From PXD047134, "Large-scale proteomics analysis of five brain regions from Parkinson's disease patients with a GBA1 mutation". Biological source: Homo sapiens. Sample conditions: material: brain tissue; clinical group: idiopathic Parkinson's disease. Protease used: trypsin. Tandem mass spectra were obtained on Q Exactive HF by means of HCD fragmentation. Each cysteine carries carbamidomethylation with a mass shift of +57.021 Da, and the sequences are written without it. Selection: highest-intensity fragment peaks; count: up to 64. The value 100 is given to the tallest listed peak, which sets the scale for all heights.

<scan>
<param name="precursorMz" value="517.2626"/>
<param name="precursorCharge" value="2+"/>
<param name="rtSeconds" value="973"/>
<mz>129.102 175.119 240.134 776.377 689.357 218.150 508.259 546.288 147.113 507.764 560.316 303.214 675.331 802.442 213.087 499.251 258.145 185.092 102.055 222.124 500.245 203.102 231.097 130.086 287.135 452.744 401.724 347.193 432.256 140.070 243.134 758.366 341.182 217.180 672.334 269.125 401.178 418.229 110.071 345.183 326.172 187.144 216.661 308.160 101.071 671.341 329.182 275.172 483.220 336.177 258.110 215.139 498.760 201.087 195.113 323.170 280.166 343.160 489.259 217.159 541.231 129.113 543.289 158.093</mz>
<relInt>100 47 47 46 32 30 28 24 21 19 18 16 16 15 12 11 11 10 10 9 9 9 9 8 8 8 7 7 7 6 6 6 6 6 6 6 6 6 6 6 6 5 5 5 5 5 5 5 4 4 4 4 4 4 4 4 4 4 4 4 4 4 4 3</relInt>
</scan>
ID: EKTEGAAEAK
Reliability: 99%
Runners-up: -
Formula: C42H72N12O18
Monoisotopic mass: 1032.5088 Da
Precursor mass error: +1.8 ppm
Share of listed intensity explained: 51%
Backbone bonds with an ion: 8 of 9
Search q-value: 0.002
Protein: Brain acid soluble protein 1 (BASP1, P80723)
Residues: 88-97
Species: Homo sapiens
Neutral mass: 1032.511 Da
Order not fixed by the main ion series: G5-A6
Assigned peaks: 147.113 (y1) | 218.150 (y2) | 347.193 (y3) | 418.229 (y4) | 546.288 (y6) | 675.331 (y7) | 776.377 (y8) | 452.744 (y9^2+) | 258.145 (b2) | 129.102 (y1-18) | 130.086 (y1-17) | 329.182 (y3-18) | 758.366 (y8-18) | 240.134 (b2-18) | 341.182 (b3-18) | 102.055 (a1) | 508.259 (precursor-18^2+) | 258.110 (internal EGA) | 343.160 (internal AAEA)